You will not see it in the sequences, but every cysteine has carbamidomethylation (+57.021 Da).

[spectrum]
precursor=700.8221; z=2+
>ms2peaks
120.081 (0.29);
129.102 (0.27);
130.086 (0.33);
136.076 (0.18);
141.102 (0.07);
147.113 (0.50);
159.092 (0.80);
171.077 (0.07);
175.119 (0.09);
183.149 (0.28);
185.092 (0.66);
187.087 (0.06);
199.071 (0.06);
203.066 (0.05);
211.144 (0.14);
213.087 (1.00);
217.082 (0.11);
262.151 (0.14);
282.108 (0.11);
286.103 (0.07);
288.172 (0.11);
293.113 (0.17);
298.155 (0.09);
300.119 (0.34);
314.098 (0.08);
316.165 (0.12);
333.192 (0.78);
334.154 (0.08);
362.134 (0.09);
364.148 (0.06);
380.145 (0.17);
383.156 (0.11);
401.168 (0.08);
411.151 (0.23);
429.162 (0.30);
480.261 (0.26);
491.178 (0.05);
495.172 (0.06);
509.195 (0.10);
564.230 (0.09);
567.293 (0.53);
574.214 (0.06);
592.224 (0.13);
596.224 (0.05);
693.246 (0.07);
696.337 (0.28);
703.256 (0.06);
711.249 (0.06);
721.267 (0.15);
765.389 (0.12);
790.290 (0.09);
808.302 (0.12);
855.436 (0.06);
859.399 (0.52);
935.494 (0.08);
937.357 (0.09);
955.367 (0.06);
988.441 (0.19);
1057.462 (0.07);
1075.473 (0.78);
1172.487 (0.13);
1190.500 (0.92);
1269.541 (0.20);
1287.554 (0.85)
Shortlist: {"IPDSEYESFWK": "99%"}
PTMs: none | Theoretical neutral mass: 1399.6296 Da | Matched intensity: 84% | Cleavages seen: 10 of 10 | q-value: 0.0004 | Residues the ladder does not order: none
Peak assignments: 147.113 = y_1, 333.192 = y_2, 480.261 = y_3, 567.293 = y_4, 696.337 = y_5, 859.399 = y_6, 988.441 = y_7, 1075.473 = y_8, 1190.500 = y_9, 1287.554 = y_10, 211.144 = b_2, 129.102 = y_1-H2O, 130.086 = y_1-NH3, 316.165 = y_2-NH3, 1057.462 = y_8-H2O, 1172.487 = y_9-H2O, 1269.541 = y_10-H2O, 183.149 = a_2, 185.092 = int(PD-CO), 199.071 = int(SE-H2O), 203.066 = int(DS), 213.087 = int(PD), 217.082 = int(SE), 282.108 = int(PDS-H2O), 293.113 = int(EY), 300.119 = int(PDS), 334.154 = int(FW), 362.134 = int(SEY-H2O), 364.148 = int(ESF), 380.145 = int(SEY), 429.162 = int(PDSE), 495.172 = int(DSEY), 592.224 = int(PDSEY), 721.267 = int(PDSEYE), 120.081 = F immonium, 136.076 = Y immonium, 159.092 = W immonium

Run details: The study's record names Spodoptera frugiperda and Trichoplusia ni. Sample details: strain: Sf21; material: cells; extract: tryptic peptides, high pH reversed-phase prefractionated; method: MaxQuant Andromeda peak list, HCD FTMS. The digest was prepared with trypsin. Fragment m/z values are singly charged equivalents where a charge could be assigned, and as recorded otherwise.